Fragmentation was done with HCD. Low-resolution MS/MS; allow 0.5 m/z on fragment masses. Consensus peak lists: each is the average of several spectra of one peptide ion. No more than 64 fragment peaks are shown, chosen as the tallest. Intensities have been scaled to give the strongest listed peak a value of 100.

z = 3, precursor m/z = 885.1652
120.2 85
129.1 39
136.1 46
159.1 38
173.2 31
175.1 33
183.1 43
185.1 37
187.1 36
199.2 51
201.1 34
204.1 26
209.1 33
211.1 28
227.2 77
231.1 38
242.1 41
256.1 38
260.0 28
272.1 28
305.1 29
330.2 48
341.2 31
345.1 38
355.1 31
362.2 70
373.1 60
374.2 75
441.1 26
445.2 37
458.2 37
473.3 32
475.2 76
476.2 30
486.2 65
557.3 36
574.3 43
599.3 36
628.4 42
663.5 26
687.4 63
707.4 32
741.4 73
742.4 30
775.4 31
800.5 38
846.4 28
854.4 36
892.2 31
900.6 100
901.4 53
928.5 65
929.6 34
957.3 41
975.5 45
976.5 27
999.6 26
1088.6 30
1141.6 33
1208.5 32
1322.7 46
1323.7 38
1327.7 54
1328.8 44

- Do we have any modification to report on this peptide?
  No, there is none to report.

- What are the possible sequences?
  {"GSDILIAAIPEFVGENVQIIVLGTGK": 0.99}

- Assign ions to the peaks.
  900.6 (y17++), 120.2 (F immonium), 475.2 (y5), 741.4 (b8), 362.2 (y4), 486.2 (b5), 928.5 (y9), 687.4 (y7), 373.1 (b4), 1327.7 (y13), 1328.8 (y13 13C), 574.3 (y6), 957.3 (y18++), 129.1 (y1-H2O), 800.5 (y8), 854.4 (b9), 599.3 (b6), 929.6 (y9 13C), 1141.6 (y11), 355.1 (b4-H2O), 742.4 (b8 13C), 476.2 (y5 13C), 305.1 (y3), 260.0 (b3), 204.1 (y2)

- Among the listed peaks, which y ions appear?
  y2, y3, y4, y5, y6, y7, y8, y9, y11, y13, y17 and y18.